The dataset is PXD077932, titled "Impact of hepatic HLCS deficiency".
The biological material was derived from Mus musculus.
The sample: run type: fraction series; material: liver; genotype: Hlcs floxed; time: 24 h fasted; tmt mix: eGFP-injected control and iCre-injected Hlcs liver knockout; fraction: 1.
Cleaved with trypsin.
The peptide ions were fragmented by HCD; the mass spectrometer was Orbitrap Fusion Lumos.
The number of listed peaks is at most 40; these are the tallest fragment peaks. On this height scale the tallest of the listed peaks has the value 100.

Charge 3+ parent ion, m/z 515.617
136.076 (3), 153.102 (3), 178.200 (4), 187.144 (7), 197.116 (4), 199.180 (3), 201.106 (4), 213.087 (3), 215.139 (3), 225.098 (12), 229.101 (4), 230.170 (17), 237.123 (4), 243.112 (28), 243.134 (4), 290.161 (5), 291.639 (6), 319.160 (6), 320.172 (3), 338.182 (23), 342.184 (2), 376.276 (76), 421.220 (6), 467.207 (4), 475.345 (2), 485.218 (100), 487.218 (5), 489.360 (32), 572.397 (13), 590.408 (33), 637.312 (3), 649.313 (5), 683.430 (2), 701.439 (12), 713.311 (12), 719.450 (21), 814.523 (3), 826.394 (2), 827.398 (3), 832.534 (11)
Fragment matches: {"376.276": "y1 +K(+229.16)", "489.360": "y2 +L", "590.408": "y3 +T", "719.450": "y4 +E", "832.534": "y5 +L", "225.098": "b2 +HS", "338.182": "b3 +L", "485.218": "b4 +M(+15.99)", "243.112": "b4++", "291.639": "b5++ +P", "713.311": "b6 +M", "826.394": "b7 +L", "572.397": "y3-H2O", "701.439": "y4-H2O", "814.523": "y5-H2O", "320.172": "b3-H2O", "421.220": "b4-CH4SO", "467.207": "b4-H2O", "649.313": "b6-CH4SO", "187.144": "internal-TL-CO", "201.106": "internal-PM-CO", "215.139": "internal-TL", "229.101": "internal-PM", "243.134": "internal-LE", "342.184": "internal-PML", "230.170": "cleaved tag"}
Candidate peptides: {"HSLM(+15.99)PMLETLK(+229.16)": 0.99}
Mods: oxidation on M4 and a TMT 6/10/11-plex tag on K11; Elemental formula: C65[13C]4H118N15[15N]O19S2; Theoretical neutral mass: 1543.8305 Da; Intensity explained: 90%; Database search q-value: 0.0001; Source protein: Apolipoprotein A-I (Apoa1, Q00623); Protein positions: 237-247; Species: Mus musculus; Neutral mass: 1543.829 Da; Residues the ladder does not order: H1-S2